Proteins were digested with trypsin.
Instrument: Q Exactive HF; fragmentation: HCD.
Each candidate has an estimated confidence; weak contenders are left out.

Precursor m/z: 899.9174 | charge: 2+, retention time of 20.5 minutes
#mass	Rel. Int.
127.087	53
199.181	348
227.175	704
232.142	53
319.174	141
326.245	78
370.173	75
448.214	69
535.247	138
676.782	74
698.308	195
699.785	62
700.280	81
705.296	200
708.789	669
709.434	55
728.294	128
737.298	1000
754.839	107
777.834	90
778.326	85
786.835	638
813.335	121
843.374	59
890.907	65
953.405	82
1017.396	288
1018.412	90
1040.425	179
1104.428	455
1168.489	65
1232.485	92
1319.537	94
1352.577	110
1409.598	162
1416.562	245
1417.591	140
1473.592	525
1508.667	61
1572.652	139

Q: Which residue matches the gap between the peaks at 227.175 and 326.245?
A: Difference 99.070, in line with valine (V) (residue mass 99.068).

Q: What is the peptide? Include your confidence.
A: {"ILVGPSQSGM[+15.9949]DYSESGR": "almost certain, 99%"}

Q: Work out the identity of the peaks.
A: 232.142: y2, 319.174: y3, 448.214: y4, 535.247: y5, 698.308: y6, 813.335: y7, 1017.396: y9, 1104.428: y10, 1232.485: y11, 1416.562: y13, 708.789: y13^2+, 1473.592: y14, 737.298: y14^2+, 1572.652: y15, 786.835: y15^2+, 843.374: y16^2+, 227.175: b2, 326.245: b3, 1040.425: y10-64, 1168.489: y11-64, 1352.577: y13-64, 699.785: y13-18^2+, 700.280: y13-17^2+, 1409.598: y14-64, 705.296: y14-64^2+, 728.294: y14-18^2+, 1508.667: y15-64, 754.839: y15-64^2+, 777.834: y15-18^2+, 778.326: y15-17^2+, 199.181: a2, 890.907: precursor-18^2+, 370.173: internal GPSQ

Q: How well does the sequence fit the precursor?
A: 0.0 ppm, based on a calculated m/z of 899.9174.

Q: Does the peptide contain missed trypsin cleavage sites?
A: No site was missed.

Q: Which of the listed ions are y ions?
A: y2, y3, y4, y5, y6, y7, y9, y10, y11, y13, y14, y15 and y16.

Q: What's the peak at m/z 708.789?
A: m/z 708.789 is due to y13^2+, that is, the last 13 residues (PSQSGMDYSESGR), charge 2+.